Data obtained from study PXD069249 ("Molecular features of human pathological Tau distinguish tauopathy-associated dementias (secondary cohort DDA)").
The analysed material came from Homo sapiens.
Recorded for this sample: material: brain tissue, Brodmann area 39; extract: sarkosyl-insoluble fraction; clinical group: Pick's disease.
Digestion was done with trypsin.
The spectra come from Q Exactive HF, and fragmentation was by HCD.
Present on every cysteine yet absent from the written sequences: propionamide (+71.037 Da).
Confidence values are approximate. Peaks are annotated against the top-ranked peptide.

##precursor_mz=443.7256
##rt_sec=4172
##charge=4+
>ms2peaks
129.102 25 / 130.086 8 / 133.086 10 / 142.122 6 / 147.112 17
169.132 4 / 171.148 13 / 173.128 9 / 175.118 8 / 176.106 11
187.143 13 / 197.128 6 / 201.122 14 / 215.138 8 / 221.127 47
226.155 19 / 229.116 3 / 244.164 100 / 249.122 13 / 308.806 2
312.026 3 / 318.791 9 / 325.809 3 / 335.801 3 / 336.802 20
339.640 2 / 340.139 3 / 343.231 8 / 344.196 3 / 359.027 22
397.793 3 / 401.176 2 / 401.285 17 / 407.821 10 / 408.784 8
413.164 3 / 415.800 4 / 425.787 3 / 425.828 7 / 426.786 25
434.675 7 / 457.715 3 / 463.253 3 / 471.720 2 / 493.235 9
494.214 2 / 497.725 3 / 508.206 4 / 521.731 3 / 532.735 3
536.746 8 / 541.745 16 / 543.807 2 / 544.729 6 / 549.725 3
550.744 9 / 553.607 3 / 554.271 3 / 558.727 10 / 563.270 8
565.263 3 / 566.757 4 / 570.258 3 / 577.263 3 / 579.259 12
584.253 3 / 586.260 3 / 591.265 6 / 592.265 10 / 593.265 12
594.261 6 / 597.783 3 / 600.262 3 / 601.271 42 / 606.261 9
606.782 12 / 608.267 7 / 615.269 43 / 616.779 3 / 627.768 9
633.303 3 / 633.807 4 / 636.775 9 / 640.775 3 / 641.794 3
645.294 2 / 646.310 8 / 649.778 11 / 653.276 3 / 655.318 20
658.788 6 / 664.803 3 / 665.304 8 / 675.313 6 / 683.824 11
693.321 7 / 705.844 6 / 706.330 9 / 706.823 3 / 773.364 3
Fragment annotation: {"y(1)": 147.112, "y(2)": 244.164, "y(3)": 343.231, "y(11)(2+)": 563.270, "y(12)(2+)": 606.782, "y(13)(2+)": 655.318, "y(14)(2+)": 705.844, "b(2)": 215.138, "b(4)": 463.253, "y(1)-H2O": 129.102, "y(1)-NH3": 130.086, "y(2)-H2O": 226.155, "y(11)-H2O(2+)": 554.271, "y(12)-H2O(2+)": 597.783, "y(13)-H2O(2+)": 646.310, "b(2)-H2O": 197.128, "b(3)-H2O": 344.196, "a(2)": 187.143}
Suggested sequence: ITFTPSSGIASEVTVPK, carrying a calcium ion in place of two protons (+37.947 Da) at an undetermined site
Reliability: highly likely, 90%
Lower-ranked matches: none close
From protein: Tenascin-R (TNR, Q92752)
Precursor neutral mass: 1770.873 Da